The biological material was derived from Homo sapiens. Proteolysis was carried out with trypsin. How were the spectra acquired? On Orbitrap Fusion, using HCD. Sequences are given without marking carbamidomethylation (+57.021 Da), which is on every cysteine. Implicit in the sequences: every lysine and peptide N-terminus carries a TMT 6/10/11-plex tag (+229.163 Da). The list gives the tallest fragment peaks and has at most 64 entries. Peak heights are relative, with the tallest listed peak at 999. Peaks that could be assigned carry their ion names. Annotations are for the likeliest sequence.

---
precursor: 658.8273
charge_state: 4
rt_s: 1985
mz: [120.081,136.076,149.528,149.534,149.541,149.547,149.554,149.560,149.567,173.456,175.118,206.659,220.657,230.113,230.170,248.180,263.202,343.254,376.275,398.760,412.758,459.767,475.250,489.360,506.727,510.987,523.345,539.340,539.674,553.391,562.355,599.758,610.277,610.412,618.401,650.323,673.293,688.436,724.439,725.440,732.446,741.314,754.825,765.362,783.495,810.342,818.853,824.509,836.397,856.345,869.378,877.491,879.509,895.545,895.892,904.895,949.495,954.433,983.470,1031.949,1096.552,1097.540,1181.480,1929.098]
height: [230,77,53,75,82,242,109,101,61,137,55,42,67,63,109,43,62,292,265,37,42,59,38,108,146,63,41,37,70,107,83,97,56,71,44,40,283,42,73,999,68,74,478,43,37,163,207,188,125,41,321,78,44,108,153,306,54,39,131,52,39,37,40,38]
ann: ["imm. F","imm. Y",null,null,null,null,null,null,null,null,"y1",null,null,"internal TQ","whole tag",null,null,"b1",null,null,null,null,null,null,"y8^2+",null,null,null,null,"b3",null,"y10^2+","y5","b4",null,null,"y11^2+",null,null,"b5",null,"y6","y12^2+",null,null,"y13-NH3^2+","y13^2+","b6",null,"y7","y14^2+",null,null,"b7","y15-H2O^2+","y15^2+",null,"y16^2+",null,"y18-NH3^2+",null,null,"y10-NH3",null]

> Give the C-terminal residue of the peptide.
The residue is arginine (R).

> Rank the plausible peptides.
LPIGDVATQYFADRDMFCAGR [0.99]

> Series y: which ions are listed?
y1, y5, y6, y7, y8, y10, y11, y12, y13, y14, y15 and y16.

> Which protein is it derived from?
T-complex protein 1 subunit eta (CCT7, Q99832), residues 293 to 313.

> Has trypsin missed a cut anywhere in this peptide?
1: after R14.